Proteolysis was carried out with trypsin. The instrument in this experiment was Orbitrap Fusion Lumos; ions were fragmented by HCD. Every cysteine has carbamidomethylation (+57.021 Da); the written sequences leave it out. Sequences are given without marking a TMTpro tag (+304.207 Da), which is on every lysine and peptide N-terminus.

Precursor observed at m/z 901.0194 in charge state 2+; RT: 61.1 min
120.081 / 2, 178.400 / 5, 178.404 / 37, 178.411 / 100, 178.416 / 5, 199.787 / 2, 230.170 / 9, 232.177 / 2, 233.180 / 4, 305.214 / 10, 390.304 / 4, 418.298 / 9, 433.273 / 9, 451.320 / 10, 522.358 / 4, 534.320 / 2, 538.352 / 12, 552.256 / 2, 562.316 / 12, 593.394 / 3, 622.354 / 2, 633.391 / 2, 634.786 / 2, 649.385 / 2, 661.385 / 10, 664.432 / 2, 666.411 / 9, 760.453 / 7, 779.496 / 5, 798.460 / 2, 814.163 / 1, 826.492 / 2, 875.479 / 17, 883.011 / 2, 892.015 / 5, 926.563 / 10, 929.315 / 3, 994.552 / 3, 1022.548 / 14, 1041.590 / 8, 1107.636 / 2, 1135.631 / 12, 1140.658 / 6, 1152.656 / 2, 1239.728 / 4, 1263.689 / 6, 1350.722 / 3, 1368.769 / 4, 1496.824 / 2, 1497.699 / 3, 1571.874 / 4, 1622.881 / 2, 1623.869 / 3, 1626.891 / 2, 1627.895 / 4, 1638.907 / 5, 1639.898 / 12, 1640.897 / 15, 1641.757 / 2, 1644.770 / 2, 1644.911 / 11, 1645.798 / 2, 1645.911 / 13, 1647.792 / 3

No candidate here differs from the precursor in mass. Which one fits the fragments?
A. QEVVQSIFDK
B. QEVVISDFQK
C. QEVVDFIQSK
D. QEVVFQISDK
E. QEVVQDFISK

Answer: C
Count of matched b and y ions: 11 for A, 10 for B, 18 for C, 10 for D and 12 for E.

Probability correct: 99%
Peaks accounted for: 120.081 = imm F, 305.214 = tag ion, 433.273 = b1, 451.320 = y1, 534.320 = a2, 538.352 = y2, 562.316 = b2, 633.391 = a3, 649.385 = y3-17, 661.385 = b3, 666.411 = y3, 760.453 = b4, 779.496 = y4, 875.479 = b5, 892.015 = parent-18(2+), 926.563 = y5, 994.552 = a6, 1022.548 = b6, 1041.590 = y6, 1107.636 = a7, 1135.631 = b7, 1140.658 = y7, 1239.728 = y8, 1263.689 = b8, 1350.722 = b9, 1368.769 = y9